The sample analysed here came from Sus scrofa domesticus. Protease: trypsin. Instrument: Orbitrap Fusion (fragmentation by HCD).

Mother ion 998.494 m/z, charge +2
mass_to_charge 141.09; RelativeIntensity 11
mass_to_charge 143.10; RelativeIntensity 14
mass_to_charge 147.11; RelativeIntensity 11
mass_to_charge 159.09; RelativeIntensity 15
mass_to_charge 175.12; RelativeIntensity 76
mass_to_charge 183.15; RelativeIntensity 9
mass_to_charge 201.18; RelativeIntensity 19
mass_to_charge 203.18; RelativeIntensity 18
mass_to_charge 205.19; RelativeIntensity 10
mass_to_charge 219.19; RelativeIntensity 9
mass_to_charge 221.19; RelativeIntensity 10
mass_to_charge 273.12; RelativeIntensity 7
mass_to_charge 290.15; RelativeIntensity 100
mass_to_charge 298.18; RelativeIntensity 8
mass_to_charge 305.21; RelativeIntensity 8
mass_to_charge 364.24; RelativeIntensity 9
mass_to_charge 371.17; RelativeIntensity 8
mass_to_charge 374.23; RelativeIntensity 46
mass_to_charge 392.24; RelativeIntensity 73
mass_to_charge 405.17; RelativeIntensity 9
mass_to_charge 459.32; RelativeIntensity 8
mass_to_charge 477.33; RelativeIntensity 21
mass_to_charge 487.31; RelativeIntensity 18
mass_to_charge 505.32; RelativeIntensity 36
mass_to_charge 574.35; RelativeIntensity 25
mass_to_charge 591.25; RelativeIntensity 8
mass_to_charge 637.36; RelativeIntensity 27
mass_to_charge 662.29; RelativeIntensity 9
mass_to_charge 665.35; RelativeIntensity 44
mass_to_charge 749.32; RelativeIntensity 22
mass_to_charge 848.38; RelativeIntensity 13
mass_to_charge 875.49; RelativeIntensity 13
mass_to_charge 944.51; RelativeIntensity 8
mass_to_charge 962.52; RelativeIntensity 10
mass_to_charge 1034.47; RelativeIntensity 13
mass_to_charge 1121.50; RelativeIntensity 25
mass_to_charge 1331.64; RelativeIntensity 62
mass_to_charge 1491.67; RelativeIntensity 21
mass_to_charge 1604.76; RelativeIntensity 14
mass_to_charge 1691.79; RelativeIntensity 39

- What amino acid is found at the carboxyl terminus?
  That is arginine (R).

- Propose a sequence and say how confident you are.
  #1 (+304.21)-SLC(+57.02)PISWVSAWDDR, very strong

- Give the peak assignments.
  175.12 y1 +R, 290.15 y2 +D, 405.17 y3 +D, 591.25 y4 +W, 662.29 y5 +A, 749.32 y6 +S, 848.38 y7 +V, 1034.47 y8 +W, 1121.50 y9 +S, 1331.64 y11 +PI, 1491.67 y12 +C(+57.02), 1604.76 y13 +L, 392.24 b1 +(+304.21)-S, 505.32 b2 +L, 665.35 b3 +C(+57.02), 875.49 b5 +PI, 962.52 b6 +S, 273.12 y2-NH3, 487.31 b2-H2O, 944.51 b6-H2O, 364.24 a1, 477.33 a2, 637.36 a3, 298.18 int. PIS, 371.17 int. LC(+57.02)P, 159.09 imm W

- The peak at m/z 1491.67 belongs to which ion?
  m/z 1491.67 is assigned as y12, that is, the last 12 residues (CPISWVSAWDDR), charge 1+.